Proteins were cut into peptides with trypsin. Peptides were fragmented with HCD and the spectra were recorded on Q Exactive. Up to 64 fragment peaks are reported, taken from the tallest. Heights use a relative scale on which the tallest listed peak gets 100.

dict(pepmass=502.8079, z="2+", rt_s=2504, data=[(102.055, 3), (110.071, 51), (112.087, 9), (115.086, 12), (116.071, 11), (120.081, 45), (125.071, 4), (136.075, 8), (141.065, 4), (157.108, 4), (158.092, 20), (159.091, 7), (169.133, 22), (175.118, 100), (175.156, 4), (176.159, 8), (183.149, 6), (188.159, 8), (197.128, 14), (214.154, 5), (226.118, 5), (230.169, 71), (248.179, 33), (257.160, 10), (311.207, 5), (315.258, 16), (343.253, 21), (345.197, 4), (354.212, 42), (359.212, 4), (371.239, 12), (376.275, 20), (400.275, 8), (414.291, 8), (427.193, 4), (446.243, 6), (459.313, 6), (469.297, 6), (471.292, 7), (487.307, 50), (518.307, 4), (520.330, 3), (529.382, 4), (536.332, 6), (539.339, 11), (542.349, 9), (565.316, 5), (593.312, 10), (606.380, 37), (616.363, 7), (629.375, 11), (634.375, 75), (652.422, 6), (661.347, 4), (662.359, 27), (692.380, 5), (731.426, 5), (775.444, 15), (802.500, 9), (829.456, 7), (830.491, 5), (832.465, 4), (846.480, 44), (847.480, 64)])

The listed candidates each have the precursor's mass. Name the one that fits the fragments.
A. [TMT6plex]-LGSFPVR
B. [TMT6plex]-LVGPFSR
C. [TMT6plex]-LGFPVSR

A, i.e. [TMT6plex]-LGSFPVR. b and y ions matched in the spectrum: 10 for A, 4 for B and 5 for C.

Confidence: confident, 99%
Fragment assignments:
* 112.087 = imm R-NH3
* 120.081 = imm F
* 157.108 = y1-H2O
* 158.092 = y1-NH3
* 169.133 = int. PV-CO
* 175.118 = y1
* 197.128 = int. PV
* 230.169 = cleaved tag
* 257.160 = y2-NH3
* 315.258 = a1
* 343.253 = b1
* 354.212 = y3-NH3
* 371.239 = y3
* 400.275 = b2
* 459.313 = a3
* 469.297 = b3-H2O
* 487.307 = b3
* 518.307 = y4
* 606.380 = a4
* 616.363 = b4-H2O
* 634.375 = b4
* 662.359 = y6
* 731.426 = b5
* 802.500 = a6
* 830.491 = b6